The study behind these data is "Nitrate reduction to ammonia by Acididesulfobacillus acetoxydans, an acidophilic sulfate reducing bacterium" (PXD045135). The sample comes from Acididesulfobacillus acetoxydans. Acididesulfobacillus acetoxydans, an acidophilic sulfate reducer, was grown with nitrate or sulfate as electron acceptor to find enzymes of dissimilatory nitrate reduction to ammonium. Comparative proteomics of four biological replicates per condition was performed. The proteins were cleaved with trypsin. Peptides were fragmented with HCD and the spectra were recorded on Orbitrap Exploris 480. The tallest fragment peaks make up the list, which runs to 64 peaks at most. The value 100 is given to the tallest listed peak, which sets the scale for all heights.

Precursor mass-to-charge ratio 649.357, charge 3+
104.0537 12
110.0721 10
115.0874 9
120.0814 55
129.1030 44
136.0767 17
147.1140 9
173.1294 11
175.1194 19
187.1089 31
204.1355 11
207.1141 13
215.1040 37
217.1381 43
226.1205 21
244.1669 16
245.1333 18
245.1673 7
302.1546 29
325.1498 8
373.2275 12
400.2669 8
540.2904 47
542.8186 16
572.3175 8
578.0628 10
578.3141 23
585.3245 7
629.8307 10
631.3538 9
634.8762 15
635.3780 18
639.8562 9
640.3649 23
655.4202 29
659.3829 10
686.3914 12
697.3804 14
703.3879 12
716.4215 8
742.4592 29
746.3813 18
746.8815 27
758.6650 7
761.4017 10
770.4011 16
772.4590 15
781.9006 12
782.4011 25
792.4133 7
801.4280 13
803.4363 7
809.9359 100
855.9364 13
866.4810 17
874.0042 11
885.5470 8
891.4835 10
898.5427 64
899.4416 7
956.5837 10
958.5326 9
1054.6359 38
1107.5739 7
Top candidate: DVLPQSAKDYLGRLENK - 0.90
Formula: C85H140N24O28; Theoretical neutral mass: 1945.0269 Da; Bonds covered: 7 of 16; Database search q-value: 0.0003; Protein: 2,3-bisphosphoglycerate-independent phosphoglycerate mutase (gpmI, A0A8S0X310); Observed mass: 1945.049 Da; Residues the ladder does not order: D1-V2, S6-K8, D9-G12, R13-N16
Identified fragments: 147.11 = y1, 659.38 = y5, 1107.57 = y9, 697.38 = y12^2+, 761.40 = y13^2+, 809.94 = y14^2+, 540.29 = y14^3+, 866.48 = y15^2+, 215.10 = b2, 129.10 = y1-18, 801.43 = y14-17^2+, 187.11 = a2, 136.08 = Imm-Y
Probably mixed in: MLGVGVSPGIAIGK/2 at m/z 649.88, with 204.14 = y2, 245.13 = b2, 302.15 = b3, 655.42 = y7, 898.54 = y10, 1054.64 = y12